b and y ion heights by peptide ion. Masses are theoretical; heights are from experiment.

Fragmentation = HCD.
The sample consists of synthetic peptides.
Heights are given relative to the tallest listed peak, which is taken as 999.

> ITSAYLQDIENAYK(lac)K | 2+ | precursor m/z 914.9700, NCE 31
147.113 492 y1
215.139 776 b2
302.171 298 b3
347.229 980 y2
373.208 500 b4
510.292 807 y3
526.767 23 y8 2+
536.271 503 b5
581.329 307 y4
590.796 33 y9 2+
647.338 82 y10 2+
649.356 166 b6
695.372 522 y5
728.870 67 y11 2+
764.388 13 y12 2+
777.414 53 b7
824.415 718 y6
858.428 20 y14 2+
892.441 77 b8
937.499 509 y7
1005.525 19 b9
1052.526 999 y8
1134.568 10 b10
1180.584 988 y9
1293.668 996 y10
1319.648 29 b12
1456.732 490 y11
1482.711 4 b13
1527.769 86 y12
1614.801 175 y13
1715.849 48 y14

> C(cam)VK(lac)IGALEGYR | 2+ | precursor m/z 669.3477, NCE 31
175.119 299 y1
260.106 5 b2
338.182 26 y2
395.204 198 y3
524.246 86 y4
539.798 26 y9 2+
630.328 46 b5
637.330 95 y5
708.367 109 y6
765.389 999 y7
814.449 3 b7
878.473 619 y8
1000.513 5 b9
1078.589 470 y9
1177.658 5 y10

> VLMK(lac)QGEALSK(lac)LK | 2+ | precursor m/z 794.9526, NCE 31
147.113 382 y1
213.160 853 b2
260.197 130 y2
344.200 226 b3
460.313 164 y3
465.242 13 b8 2+
544.316 164 b4
547.345 467 y4
565.300 37 b10 2+
623.356 166 y10 2+
660.429 246 y5
672.375 87 b5
688.876 138 y11 2+
729.396 44 b6
731.466 184 y6
745.418 23 y12 2+
858.439 22 b7
860.509 211 y7
917.530 999 y8
929.476 29 b8
1042.560 124 b9
1045.589 636 y9
1245.705 214 y10
1329.708 34 b11
1376.745 320 y11
1489.829 4 y12

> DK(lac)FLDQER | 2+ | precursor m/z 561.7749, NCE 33
175.119 433 y1
304.162 35 y2
316.150 383 b2
432.220 287 y3
463.219 107 b3
547.247 256 y4
660.331 388 y5
691.330 80 b5
807.400 999 y6
819.388 74 b6
948.431 37 b7

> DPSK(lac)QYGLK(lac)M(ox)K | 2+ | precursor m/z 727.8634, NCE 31
147.113 510 y1
213.087 352 b2
294.148 310 y2
300.119 287 b3
478.250 96 y7 2+
494.264 399 y3
500.235 488 b4
578.308 65 y8 2+
581.293 74 b9 2+
607.348 139 y4
621.824 43 y9 2+
628.294 632 b5
664.370 999 y5
670.350 294 y10 2+
791.357 179 b6
827.433 722 y6
848.378 108 b7
955.492 514 y7
961.463 90 b8
1155.608 101 y8
1161.579 90 b9
1242.640 96 y9

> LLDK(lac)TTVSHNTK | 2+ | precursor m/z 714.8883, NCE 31
147.113 999 y1
227.175 304 b2
248.160 279 y2
342.202 327 b3
362.203 315 y3
499.262 717 y4
534.290 102 b9 2+
542.318 190 b4
544.291 289 y9 2+
586.294 669 y5
591.312 65 b10 2+
601.804 247 y10 2+
643.366 115 b5
658.346 119 y11 2+
685.363 291 y6
786.410 879 y7
887.458 730 y8
1087.574 280 y9
1202.601 551 y10
1282.664 51 b11
1315.685 41 y11